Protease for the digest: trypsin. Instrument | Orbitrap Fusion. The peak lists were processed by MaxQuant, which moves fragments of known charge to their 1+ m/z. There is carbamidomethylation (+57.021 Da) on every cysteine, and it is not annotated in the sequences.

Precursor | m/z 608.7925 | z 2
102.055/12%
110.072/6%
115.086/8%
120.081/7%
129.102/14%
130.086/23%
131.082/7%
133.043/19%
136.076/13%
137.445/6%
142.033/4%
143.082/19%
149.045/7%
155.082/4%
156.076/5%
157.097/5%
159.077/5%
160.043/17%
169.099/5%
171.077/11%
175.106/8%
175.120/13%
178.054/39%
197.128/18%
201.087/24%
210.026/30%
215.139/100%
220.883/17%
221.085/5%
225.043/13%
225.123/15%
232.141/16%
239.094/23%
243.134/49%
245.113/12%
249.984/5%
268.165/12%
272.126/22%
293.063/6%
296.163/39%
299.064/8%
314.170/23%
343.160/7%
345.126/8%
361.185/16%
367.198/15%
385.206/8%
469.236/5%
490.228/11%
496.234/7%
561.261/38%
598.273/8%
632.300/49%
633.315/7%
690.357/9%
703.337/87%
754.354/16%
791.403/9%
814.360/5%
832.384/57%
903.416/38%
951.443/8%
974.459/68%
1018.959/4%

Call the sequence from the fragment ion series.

The precursor ion (m/z 608.7925, charge 2+) has a neutral mass of 1215.570 Da.

Here is the y series, read from the C-terminus and starting from water plus a proton (19.018):
y1 175.120: +156.102 = R
y2 232.141: +57.021 = G
y3 361.185: +129.044 = E
y4 490.228: +129.043 = E
y5 561.261: +71.033 = A
y6 632.300: +71.039 = A
y7 703.337: +71.037 = A
y8 832.384: +129.047 = E
y9 903.416: +71.032 = A
y10 974.459: +71.043 = A
Beyond the last y ion, up to the whole peptide (MH+): 242.12 = tentatively E + L/I, or K + N, or N + Q, order unknown

Take a proton (1.007) as the start and read the b series from the N-terminus:
b2 243.134: +242.127 = tentatively E + L/I, or K + N, order unknown
b3 314.170: +71.036 = A
b4 385.206: +71.036 = A

What the steps support is [242.127 Da]AAEAAAEEGR; they leave the rest open.

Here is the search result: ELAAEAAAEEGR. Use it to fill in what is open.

EL weighs 242.127, for the gap of 242.127.
Whole peptide: calculated 1215.573 Da, measured 1215.570.

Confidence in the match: high
Ions assigned: 175.120 = y1, 232.141 = y2, 361.185 = y3, 490.228 = y4, 561.261 = y5, 632.300 = y6, 703.337 = y7, 832.384 = y8, 903.416 = y9, 974.459 = y10, 243.134 = b2, 314.170 = b3, 385.206 = b4, 343.160 = y7-H2O++, 814.360 = y8-H2O, 225.123 = b2-H2O, 296.163 = b3-H2O, 367.198 = b4-H2O, 496.234 = b5-H2O, 102.055 = a1, 215.139 = a2, 115.086 = int(AA-CO), 143.082 = int(AA), 201.087 = int(AE), 272.126 = int(AAE)